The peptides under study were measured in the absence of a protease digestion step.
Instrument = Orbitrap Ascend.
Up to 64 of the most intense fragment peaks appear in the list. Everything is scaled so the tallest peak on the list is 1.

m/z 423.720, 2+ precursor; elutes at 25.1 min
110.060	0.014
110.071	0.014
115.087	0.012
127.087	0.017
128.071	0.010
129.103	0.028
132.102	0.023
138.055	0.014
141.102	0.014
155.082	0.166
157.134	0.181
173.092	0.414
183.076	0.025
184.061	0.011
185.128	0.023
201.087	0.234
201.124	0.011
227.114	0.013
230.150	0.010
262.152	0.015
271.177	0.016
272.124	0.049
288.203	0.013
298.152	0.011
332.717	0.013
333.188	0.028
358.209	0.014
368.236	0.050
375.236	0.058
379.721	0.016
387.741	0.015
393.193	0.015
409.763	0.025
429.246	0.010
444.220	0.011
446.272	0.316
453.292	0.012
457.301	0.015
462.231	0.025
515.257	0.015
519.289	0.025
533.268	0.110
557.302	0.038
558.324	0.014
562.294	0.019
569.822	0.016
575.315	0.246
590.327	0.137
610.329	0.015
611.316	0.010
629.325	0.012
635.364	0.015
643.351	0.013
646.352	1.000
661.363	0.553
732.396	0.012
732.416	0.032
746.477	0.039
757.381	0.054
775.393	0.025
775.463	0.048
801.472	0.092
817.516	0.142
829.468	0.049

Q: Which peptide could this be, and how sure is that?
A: AEAEASRL
Confidence: near certain, 99%
Other contenders: n/a

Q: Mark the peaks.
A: 132.102 -> y1, 288.203 -> y2, 375.236 -> y3, 446.272 -> y4, 575.315 -> y5, 646.352 -> y6, 775.393 -> y7, 201.087 -> b2, 272.124 -> b3, 271.177 -> y2-17, 358.209 -> y3-17, 429.246 -> y4-17, 557.302 -> y5-18, 629.325 -> y6-17, 757.381 -> y7-18, 183.076 -> b2-18, 173.092 -> a2, 444.220 -> internal EASR

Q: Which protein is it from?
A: Apolipoprotein L3 (APOL3, O95236), residues 248 to 255.

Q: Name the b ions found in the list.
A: b2 and b3.